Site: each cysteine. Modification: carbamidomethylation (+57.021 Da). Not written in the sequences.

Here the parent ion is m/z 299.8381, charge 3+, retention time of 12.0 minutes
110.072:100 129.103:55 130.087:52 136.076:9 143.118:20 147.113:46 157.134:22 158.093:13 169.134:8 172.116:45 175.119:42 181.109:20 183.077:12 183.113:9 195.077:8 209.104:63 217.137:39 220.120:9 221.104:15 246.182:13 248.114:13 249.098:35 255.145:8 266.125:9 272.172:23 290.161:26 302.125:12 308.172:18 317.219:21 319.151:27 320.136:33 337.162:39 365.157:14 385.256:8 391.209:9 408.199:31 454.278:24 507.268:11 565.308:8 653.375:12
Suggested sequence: MLAQHAVK
Estimated confidence: almost certain, 99%
Modified residues: none
Formula: C39H68N12O10S
Theoretical neutral mass: 896.4902 Da
Precursor error: +2.5 ppm
Backbone bonds with an ion: 5 of 7
From protein: Dolichyl-diphosphooligosaccharide--protein glycosyltransferase subunit 2 (Rpn2, Q9DBG6)
Position in protein: 620-627
Protein's organism: Mus musculus
Ions assigned: {"Imm-H": 110.07, "y1-H2O": 129.10, "y1-NH3": 130.09, "y1": 147.11, "a2": 217.14, "y2": 246.18, "HAV internal": 308.17, "y3": 317.22, "AQH internal": 337.16, "AQHA internal": 408.20, "y4": 454.28, "y5-NH3": 565.31, "y6": 653.38}

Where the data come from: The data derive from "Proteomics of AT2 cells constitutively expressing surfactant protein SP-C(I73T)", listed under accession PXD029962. Sample origin: Mus musculus. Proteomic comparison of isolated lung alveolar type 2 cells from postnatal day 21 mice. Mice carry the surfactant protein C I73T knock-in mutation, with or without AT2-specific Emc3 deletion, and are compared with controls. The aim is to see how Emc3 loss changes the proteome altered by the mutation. The sample: strain: C57BL/6J; material: isolated lung alveolar type 2 cells; genotype: Sftpc I73T knock-in (I73T/CreERT). Cleaved with trypsin. The mass spectrometer used was Q Exactive HF, with HCD as the fragmentation method.